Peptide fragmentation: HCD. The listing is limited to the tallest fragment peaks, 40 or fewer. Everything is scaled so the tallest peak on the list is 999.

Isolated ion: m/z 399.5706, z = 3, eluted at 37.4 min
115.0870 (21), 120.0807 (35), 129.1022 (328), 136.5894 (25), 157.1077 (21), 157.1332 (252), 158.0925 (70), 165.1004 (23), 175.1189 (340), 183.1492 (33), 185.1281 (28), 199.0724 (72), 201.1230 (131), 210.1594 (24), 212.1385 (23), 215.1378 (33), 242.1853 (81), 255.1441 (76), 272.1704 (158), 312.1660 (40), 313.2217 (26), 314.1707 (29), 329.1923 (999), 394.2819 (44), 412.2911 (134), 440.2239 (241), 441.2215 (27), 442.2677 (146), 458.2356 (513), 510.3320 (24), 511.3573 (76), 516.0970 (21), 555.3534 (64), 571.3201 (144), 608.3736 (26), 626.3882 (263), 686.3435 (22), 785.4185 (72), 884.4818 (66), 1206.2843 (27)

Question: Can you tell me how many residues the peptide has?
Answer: Number of residues: 11.

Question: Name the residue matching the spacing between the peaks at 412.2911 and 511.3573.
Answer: The gap amounts to 99.0662; the matching residue is valine (V) at residue mass 99.0684.

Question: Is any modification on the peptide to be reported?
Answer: Nope.

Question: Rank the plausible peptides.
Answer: KLVAVDEIGPR (0.90); or KLAVVDEIGPR (0.05); or KLVAVDIEGPR (0.05)
The order of two neighbouring residues is in doubt.

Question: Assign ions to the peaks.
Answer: y3 (329.19), y1 (175.12), b6 (626.39), y2 (272.17), y5 (571.32), b4 (412.29), b2 (242.19), b5 (511.36), y2-NH3 (255.14), y7 (785.42), y1-NH3 (158.09), b4-H2O (394.28), y3-NH3 (312.17), b6-H2O (608.37), y2^2 (136.59), y3^2 (165.10), y6 (686.34), y1-H2O (157.11)

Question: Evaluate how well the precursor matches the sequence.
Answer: The calculated m/z comes out at 399.5714, for an error of -2.1 ppm.

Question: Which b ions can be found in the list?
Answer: b2, b4, b5 and b6.

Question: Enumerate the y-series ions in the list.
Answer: y1, y2, y3, y5, y6 and y7.